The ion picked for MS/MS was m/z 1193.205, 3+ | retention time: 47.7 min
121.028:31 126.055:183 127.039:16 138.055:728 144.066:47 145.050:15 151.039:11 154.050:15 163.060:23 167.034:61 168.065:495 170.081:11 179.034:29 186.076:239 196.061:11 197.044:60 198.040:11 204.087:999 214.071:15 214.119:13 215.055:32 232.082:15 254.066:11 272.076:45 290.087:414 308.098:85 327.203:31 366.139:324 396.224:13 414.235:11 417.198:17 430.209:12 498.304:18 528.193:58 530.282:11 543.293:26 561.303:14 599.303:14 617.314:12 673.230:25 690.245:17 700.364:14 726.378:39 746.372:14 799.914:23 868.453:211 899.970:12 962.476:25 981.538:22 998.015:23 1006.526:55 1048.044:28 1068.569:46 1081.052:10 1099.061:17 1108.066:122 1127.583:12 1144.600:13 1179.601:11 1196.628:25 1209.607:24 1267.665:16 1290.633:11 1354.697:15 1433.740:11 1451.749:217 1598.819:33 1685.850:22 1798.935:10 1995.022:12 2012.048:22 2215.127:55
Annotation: 498.304 y4 | 700.364 y6 | 868.453 y8 | 981.538 y9 | 1068.569 y10 | 1196.628 y11 | 1267.665 y12 | 1354.697 y13 | 1451.749 y14 | 726.378 y14++ | 1598.819 y15 | 799.914 y15++ | 1685.850 y16 | 1798.935 y17 | 899.970 y17++ | 214.119 b2 | 327.203 b3 | 414.235 b4 | 561.303 b5 | 1144.600 b11 | 1179.601 y11-NH3 | 1433.740 y14-H2O | 396.224 b4-H2O | 543.293 b5-H2O | 1127.583 b11-NH3 | 138.055 HexNAc fragment oxonium | 144.066 HexNAc fragment oxonium | 168.065 HexNAc-2H2O oxonium | 186.076 HexNAc-H2O oxonium | 204.087 HexNAc oxonium | 290.087 NeuGc-H2O oxonium | 308.098 NeuGc oxonium | 366.139 HexHexNAc oxonium | 528.193 Hex2HexNAc oxonium | 1006.526 Y0++ | 1108.066 Y1++ | 1209.607 Y2++ | 1290.633 Y3++ | 2012.048 Y0 | 2215.127 Y1
Suggested sequence: VN[Glycan:HexNAc3Hex4NeuGc1]LSFPSAQSLPASDTHLK picked at isotope +1
Assignment confidence: 0.90
Modifications: an N-glycan of composition HexNAc3Hex4NeuGc1 on N2; Monoisotopic mass: 3575.5772 Da; Share of listed intensity explained: 85%; Protein match: Pregnancy zone protein (Pzp, Q61838); Organism: Mus musculus; Precursor neutral mass: 3576.593 Da (M+1 peak); Residues whose order the peaks leave open: V1-N2, P12-A13, S14-D15, T16-K19

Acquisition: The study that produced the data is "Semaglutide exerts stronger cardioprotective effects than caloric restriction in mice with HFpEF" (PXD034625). Taxon: Mus musculus. Experimental condition: material: blood plasma. Protease: trypsin. Peptide fragmentation: HCD.